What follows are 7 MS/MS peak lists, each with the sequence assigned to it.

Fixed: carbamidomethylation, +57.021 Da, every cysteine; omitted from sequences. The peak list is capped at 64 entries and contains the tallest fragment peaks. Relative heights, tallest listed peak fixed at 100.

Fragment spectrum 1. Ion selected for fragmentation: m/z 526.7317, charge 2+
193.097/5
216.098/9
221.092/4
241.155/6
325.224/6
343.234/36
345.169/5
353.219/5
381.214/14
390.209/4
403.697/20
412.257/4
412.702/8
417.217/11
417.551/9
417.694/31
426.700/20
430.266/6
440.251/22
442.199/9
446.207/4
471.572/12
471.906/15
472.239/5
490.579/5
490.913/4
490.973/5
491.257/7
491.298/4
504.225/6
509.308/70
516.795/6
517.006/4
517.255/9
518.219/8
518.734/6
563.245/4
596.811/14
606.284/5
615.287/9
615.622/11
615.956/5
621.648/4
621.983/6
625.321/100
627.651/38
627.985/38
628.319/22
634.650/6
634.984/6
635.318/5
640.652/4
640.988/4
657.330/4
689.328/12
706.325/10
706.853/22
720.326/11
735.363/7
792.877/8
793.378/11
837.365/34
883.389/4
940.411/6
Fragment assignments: [(706.33, "y6"), (837.37, "y7 +M"), (216.10, "b2 +SQ"), (518.22, "parent-NH3 2+")]
Hits:
- SQMSDDEIK [good]

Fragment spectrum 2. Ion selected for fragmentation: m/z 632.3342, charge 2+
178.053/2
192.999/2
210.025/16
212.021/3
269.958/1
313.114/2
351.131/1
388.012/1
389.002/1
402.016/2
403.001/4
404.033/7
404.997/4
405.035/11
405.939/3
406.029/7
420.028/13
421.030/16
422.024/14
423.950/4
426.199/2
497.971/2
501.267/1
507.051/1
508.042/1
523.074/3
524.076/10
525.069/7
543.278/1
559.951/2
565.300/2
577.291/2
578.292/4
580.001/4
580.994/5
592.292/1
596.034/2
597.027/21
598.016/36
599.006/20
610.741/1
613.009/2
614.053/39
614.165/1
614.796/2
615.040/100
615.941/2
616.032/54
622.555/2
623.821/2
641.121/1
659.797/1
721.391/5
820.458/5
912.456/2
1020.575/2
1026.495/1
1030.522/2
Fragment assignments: [(565.30, "y5"), (721.39, "y7 +GV"), (820.46, "y8 +V"), (1020.58, "y10 +SI"), (543.28, "b5"), (1030.52, "b10"), (313.11, "b3-H2O"), (426.20, "b4-H2O"), (623.82, "parent-NH3 2+")]
Hits:
- NESIVGVM[Oxidation]LASK [good]

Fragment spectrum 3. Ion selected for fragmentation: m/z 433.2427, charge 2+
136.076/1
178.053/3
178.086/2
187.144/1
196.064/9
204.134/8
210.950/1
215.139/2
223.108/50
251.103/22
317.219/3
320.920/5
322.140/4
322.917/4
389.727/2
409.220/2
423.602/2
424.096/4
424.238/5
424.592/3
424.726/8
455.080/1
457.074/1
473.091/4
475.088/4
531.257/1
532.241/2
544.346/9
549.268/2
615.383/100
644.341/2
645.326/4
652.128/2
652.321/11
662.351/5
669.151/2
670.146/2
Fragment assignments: [(204.13, "y2 +GK"), (317.22, "y3 +I"), (544.35, "y5 +NL"), (615.38, "y6 +A"), (389.73, "y7 2+ +Y"), (251.10, "b2 +SY"), (322.14, "b3 +A"), (549.27, "b5 +NL"), (662.35, "b6 +I"), (531.26, "b5-H2O"), (532.24, "b5-NH3"), (644.34, "b6-H2O"), (645.33, "b6-NH3"), (223.11, "a2"), (424.24, "parent-H2O 2+"), (424.73, "parent-NH3 2+"), (136.08, "imm Y")]
Hits:
- SYANLIGK [firm]

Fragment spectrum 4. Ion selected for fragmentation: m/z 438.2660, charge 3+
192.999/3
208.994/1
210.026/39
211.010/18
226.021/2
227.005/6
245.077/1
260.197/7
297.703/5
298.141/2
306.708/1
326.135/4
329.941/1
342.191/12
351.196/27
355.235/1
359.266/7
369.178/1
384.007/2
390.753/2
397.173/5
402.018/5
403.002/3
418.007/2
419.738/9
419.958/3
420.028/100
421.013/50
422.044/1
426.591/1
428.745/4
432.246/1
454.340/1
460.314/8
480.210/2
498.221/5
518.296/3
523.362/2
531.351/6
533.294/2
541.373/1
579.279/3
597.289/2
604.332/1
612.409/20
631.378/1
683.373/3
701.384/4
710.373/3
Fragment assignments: [(260.20, "y2 +LK"), (432.25, "y4 +GD"), (533.29, "y5 +T"), (604.33, "y6 +A"), (701.38, "y7 +P"), (351.20, "y7 2+"), (454.34, "b4"), (541.37, "b5 +S"), (612.41, "b6 +A"), (306.71, "b6 2+"), (355.24, "b7 2+ +P"), (390.75, "b8 2+ +A"), (683.37, "y7-H2O"), (342.19, "y7-H2O 2+"), (523.36, "b5-H2O"), (297.70, "b6-H2O 2+"), (518.30, "b11-H2O 2+")]
Hits:
- KVLISAPATGDLK [firm]

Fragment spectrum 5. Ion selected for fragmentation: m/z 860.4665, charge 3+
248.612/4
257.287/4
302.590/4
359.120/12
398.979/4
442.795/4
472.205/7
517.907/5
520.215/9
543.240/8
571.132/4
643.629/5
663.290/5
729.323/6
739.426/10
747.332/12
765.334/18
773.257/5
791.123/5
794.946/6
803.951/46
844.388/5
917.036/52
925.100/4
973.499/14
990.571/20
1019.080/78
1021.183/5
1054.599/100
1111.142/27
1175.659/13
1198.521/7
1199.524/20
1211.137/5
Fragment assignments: [(739.43, "y14 2+"), (803.95, "y15 2+ +E"), (917.04, "y17 2+ +IL"), (990.57, "y18 2+ +F"), (1019.08, "y19 2+ +G"), (1054.60, "y20 2+ +A"), (1111.14, "y21 2+ +I"), (1175.66, "y22 2+ +E"), (359.12, "b3 +NDE"), (472.21, "b4 +I"), (543.24, "b5 +A"), (747.33, "b7 +GF"), (973.50, "b9 +IL"), (794.95, "y15-H2O 2+"), (729.32, "b7-H2O")]
Hits:
- NDEIAGFILEPLIQGATGLFVHPK [good]

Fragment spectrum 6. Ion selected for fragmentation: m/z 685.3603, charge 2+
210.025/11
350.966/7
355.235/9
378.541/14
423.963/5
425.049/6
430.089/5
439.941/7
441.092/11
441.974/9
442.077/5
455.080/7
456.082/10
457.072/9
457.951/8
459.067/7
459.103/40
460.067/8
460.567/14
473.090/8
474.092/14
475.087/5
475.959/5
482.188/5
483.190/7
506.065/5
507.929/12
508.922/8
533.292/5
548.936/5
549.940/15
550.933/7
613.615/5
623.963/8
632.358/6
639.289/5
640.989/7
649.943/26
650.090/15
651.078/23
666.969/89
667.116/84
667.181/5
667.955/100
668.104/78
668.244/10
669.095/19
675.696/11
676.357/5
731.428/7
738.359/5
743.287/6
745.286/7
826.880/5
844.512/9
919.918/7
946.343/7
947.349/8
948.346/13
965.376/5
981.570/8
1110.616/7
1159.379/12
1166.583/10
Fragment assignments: [(533.29, "y5"), (632.36, "y6 +V"), (731.43, "y7 +V"), (844.51, "y8 +L"), (981.57, "y9 +H"), (1110.62, "y10 +E"), (639.29, "b5"), (738.36, "b6 +V"), (1166.58, "b10"), (676.36, "parent-H2O 2+")]
Hits:
- MQEHLVVTLDGK [good]

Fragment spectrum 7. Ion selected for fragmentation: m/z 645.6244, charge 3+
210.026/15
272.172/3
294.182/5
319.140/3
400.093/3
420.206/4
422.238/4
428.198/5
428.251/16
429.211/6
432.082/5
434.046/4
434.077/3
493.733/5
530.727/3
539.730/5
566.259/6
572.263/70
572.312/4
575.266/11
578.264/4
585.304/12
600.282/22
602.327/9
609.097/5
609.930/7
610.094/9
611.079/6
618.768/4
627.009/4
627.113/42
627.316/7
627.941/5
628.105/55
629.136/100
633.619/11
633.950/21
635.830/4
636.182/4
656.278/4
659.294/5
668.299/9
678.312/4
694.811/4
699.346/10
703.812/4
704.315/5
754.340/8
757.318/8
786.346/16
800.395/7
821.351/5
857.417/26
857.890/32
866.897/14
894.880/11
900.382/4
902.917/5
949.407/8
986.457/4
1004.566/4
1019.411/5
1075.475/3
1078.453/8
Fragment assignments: [(294.18, "y2 +FK"), (422.24, "y3 +Q"), (585.30, "y4 +Y"), (699.35, "y5 +N"), (800.40, "y6 +T"), (857.42, "y7 +G"), (429.21, "y7 2+"), (986.46, "y8 +E"), (493.73, "y8 2+"), (575.27, "y9 2+ +Y"), (668.30, "y11 2+ +GE"), (703.81, "y12 2+ +A"), (754.34, "y13 2+ +T"), (866.90, "y15 2+ +PQ"), (578.26, "y15 3+"), (428.20, "b4"), (600.28, "b6 +TA"), (786.35, "b8 +GE"), (949.41, "b9 +Y"), (1078.45, "b10 +E"), (420.21, "y7-H2O 2+"), (566.26, "y9-H2O 2+"), (659.29, "y11-H2O 2+"), (694.81, "y12-H2O 2+"), (857.89, "y15-H2O 2+"), (704.32, "y12 2+ iso1")]
Hits:
- MAPQTAGEYEGTNYQFK [firm]

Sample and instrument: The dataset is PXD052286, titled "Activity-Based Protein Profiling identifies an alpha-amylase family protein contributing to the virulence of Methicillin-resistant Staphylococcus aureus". organism=Staphylococcus aureus. Conditions of this sample: strain: USA300 JE2; material: cells; medium: tryptic soy agar with 100 mM MgCl2; time: 24 h growth; extract: streptavidin enrichment of probe-labelled proteins. Enzyme: trypsin. Mass spectrometer: LTQ Orbitrap. Fragmentation method: CID.